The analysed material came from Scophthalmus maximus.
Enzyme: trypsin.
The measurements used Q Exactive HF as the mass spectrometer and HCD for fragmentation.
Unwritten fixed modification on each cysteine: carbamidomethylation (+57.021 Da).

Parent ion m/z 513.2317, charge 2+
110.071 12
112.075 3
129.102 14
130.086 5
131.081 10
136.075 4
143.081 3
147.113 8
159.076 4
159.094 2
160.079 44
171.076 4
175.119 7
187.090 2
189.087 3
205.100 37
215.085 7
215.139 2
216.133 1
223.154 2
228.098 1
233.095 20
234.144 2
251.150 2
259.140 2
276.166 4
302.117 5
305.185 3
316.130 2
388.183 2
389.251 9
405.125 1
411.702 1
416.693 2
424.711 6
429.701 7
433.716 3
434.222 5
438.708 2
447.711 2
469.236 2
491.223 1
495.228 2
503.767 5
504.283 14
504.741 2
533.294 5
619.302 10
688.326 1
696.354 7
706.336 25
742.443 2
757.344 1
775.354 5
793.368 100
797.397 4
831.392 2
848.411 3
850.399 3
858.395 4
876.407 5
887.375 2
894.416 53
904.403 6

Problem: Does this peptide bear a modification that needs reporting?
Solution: No, none to report.

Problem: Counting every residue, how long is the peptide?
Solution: 9 residues long.

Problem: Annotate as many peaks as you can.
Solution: 175.119 is y1+, 276.166 is y2+, 389.251 is y3+, 504.283 is y4+, 619.302 is y5+, 706.336 is y6+, 793.368 is y7+, 894.416 is y8+, 447.711 is y8++, 233.095 is b2+, 259.140 is y2-NH3+, 688.326 is y6-H2O+, 775.354 is y7-H2O+, 388.183 is y7-H2O++, 876.407 is y8-H2O+, 438.708 is y8-H2O++, 215.085 is b2-H2O+, 302.117 is b3-H2O+, 205.100 is a2+, 171.076 is int(TS-H2O), 189.087 is int(TS), 215.139 is int(IT), 405.125 is int(SSDD)

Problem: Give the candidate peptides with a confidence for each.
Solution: MTSSDDITR
P(correct): 0.99
Competing matches: n/a

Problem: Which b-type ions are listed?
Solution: b2.

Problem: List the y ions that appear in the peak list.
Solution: y1, y2, y3, y4, y5, y6, y7 and y8.

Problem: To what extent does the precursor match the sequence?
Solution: Theoretical m/z = 513.2320, thus error = -0.7 ppm.

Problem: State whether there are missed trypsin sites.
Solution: No missed sites.